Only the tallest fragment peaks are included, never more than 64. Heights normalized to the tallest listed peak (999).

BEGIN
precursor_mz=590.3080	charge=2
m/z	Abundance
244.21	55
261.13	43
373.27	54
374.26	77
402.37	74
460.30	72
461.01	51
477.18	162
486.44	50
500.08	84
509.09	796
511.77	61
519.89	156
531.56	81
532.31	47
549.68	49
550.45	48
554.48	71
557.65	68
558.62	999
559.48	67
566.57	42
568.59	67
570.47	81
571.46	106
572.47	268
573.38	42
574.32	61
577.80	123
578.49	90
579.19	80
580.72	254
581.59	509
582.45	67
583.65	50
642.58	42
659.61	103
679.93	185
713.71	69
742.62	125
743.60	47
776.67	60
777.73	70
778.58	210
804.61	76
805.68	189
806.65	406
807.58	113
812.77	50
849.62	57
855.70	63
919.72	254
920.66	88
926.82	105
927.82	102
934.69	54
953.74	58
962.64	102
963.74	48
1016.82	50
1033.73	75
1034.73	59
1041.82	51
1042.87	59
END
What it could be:
- YPIM(ox)QEALAK (prob. 0.99)
Molecular formula: C53H86N12O16S
Calculated monoisotopic mass: 1178.6005 Da
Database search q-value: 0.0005
Observed mass: 1178.601 Da
Residues whose order the peaks leave open: none
Peak assignments:
402.37  y4
500.08  y9-H2O^2
509.09  y9^2
531.56  y5
581.59  p-H2O^2
642.58  y6-NH3
659.61  y6
778.58  b6
806.65  y7
807.58  y7+i
849.62  b7
919.72  y8
920.66  y8+i
934.69  a8
962.64  b8
963.74  b8+i
1033.73  b9
1034.73  b9+i

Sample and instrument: Sample from Selaginella moellendorffii. The sample: run type: fraction series; material: green tissue; extract: native protein extract, size exclusion chromatography; fraction: SEC fraction 23. The proteins had been digested by trypsin. Tandem mass spectra were obtained on Orbitrap Fusion Lumos. The fragment scans are low resolution (about ±0.5 m/z).